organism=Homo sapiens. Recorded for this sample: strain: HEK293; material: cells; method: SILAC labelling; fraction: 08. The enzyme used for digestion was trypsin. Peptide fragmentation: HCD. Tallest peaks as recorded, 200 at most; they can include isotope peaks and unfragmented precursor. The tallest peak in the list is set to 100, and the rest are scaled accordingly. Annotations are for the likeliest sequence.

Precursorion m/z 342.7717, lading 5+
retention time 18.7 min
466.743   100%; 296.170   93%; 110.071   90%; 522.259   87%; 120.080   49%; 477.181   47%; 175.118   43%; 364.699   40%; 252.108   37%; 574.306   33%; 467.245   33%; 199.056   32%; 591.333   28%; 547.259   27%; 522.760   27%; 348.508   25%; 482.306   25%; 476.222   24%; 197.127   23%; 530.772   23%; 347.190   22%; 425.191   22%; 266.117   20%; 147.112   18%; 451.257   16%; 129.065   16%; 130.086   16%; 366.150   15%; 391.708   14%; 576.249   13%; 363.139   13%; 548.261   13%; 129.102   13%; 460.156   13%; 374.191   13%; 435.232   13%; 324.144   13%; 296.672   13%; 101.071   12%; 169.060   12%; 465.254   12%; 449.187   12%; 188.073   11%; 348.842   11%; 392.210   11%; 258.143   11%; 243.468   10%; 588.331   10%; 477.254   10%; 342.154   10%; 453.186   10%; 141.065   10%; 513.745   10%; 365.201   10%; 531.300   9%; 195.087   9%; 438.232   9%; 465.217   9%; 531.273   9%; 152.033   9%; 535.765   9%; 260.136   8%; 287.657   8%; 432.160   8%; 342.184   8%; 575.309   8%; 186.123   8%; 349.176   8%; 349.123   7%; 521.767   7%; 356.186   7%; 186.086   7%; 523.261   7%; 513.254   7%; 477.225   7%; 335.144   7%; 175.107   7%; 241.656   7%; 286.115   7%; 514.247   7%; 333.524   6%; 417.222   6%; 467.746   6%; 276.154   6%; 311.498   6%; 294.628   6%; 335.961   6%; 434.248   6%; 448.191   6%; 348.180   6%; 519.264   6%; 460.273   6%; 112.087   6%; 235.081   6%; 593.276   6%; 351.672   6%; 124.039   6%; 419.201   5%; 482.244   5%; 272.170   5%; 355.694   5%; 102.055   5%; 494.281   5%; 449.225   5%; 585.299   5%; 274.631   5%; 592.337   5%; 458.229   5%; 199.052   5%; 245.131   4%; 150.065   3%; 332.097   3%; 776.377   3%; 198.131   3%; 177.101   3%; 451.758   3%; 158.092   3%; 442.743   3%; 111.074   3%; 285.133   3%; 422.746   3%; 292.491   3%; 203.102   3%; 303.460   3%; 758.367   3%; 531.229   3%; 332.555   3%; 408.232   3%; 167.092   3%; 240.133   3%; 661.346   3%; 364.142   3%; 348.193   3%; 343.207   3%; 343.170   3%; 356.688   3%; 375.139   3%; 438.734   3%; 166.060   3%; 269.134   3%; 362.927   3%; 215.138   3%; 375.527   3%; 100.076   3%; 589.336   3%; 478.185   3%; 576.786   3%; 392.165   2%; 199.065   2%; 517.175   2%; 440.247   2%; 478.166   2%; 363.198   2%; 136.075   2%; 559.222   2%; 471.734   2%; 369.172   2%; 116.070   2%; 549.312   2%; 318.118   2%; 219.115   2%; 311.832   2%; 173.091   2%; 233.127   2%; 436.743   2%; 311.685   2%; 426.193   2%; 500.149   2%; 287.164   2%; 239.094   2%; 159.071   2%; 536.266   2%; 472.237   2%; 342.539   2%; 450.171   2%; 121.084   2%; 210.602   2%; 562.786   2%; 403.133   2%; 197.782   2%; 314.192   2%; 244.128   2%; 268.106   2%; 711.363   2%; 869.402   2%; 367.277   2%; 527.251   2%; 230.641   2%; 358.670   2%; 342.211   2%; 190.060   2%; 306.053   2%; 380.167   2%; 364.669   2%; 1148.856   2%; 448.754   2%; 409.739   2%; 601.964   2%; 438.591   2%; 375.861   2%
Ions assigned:
175.12 y1 +R
494.28 y3 +YR
591.33 y4 +P
296.17 y4++
197.78 y4+++
364.70 y5++ +H
243.47 y5+++
438.23 y6++ +F
292.49 y6+++
466.74 y7++ +G
311.50 y7+++
530.77 y8++ +Q
186.09 b2 +GQ
314.19 y2-NH3
477.25 y3-NH3
574.31 y4-NH3
287.66 y4-NH3++
711.36 y5-NH3
356.19 y5-NH3++
458.23 y7-NH3++
522.26 y8-NH3++
169.06 b2-NH3
158.09 a2
252.11 internal-NH
285.13 internal-FH
342.15 internal-GFH
366.15 internal-NHN
380.17 internal-QNH
417.22 internal-PYR
465.22 internal-NHNV
101.07 Q immonium
110.07 H immonium
112.09 R-NH3 immonium
120.08 F immonium
136.08 Y immonium
111.07 H immonium 13C
121.08 F immonium 13C
296.67 y4++ 13C
311.83 y7+++ 13C
356.69 y5-NH3++ 13C
365.20 y5++ 13C
438.73 y6++ 13C
467.25 y7++ 13C
467.75 y7++ 13C2
522.76 y8-NH3++ 13C
523.26 y8-NH3++ 13C2
531.27 y8++ 13C
575.31 y4-NH3 13C
592.34 y4 13C
Potential peptides:
#1 GQNHNVQGFHPYRR [99%]
Mods: none; Share of listed intensity explained: 48%; Source protein: DAZ-associated protein 1 (DAZAP1, Q96EP5); Residues: 394-407; Species: Homo sapiens; Order not shown by the fragments: G1-Q2, N3-V6, Y12-R13